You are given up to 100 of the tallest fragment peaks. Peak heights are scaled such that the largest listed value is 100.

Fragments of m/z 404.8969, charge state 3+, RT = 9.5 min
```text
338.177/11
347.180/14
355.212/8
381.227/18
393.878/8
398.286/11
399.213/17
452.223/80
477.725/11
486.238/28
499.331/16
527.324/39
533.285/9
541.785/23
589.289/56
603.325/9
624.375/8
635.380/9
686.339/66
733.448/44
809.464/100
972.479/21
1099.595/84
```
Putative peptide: LKREPHNYR
Est. probability: 99%
Mass error: +13.6 ppm
Protein match: ADF-H domain-containing protein (Poli38472_013911, A0A8K1C299)
Observed mass: 1211.669 Da
Order not shown by the fragments: Y8-R9
Fragment assignments: y_8 at 1099.595; y_3 at 452.223; y_5 at 686.339; y_4 at 589.289; b_4 at 527.324; y_7++ at 486.238; y_8-NH3++ at 541.785; b_6++ at 381.227; parent-NH3+++ at 399.213; a_4 at 499.331; y_7-NH3++ at 477.725; y_2 at 338.177; b_3 at 398.286; b_5 at 624.375

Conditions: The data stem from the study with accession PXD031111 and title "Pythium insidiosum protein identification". Derived from Pythium sp. PV So7. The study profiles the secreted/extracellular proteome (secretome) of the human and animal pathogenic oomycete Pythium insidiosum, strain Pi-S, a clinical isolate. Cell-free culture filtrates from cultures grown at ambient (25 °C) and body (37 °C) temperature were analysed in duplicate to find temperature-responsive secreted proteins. Sample conditions: strain: Pi-S; material: cell-free culture filtrate; medium: Sabouraud dextrose broth; time: 7 days; treatment: 37 °C (body temperature). Peptides were produced with trypsin as the protease. The spectra were recorded on Bruker Daltonics micrOTOF series.